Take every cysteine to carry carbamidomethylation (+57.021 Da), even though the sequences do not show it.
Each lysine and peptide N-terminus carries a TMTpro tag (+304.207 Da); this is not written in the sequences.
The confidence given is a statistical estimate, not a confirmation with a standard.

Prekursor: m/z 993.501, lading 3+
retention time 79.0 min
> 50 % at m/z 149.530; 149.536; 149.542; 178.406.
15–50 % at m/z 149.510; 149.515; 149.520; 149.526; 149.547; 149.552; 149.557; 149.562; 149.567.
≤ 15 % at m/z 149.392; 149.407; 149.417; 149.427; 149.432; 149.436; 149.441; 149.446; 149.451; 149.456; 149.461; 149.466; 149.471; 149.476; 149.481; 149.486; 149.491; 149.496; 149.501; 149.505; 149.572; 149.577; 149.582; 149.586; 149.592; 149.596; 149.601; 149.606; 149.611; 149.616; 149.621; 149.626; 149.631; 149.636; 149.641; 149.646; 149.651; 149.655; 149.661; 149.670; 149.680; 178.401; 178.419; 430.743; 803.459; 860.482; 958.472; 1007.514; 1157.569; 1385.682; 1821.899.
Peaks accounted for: 958.472 [y(7)], 1157.569 [y(9)], 1385.682 [y(11)], 803.459 [b(4)], 860.482 [b(5)], 1007.514 [b(6)]
Peptide call: LQEQGM(+15.99)LGTSVEDIAQFLHQEER, probability 0.65
Measured neutral mass: 2977.481 Da

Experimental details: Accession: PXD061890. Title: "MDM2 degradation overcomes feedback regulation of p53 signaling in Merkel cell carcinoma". Taxon: Homo sapiens. Protein digestion was performed with trypsin. MS/MS on Orbitrap Fusion Lumos, fragmentation by HCD.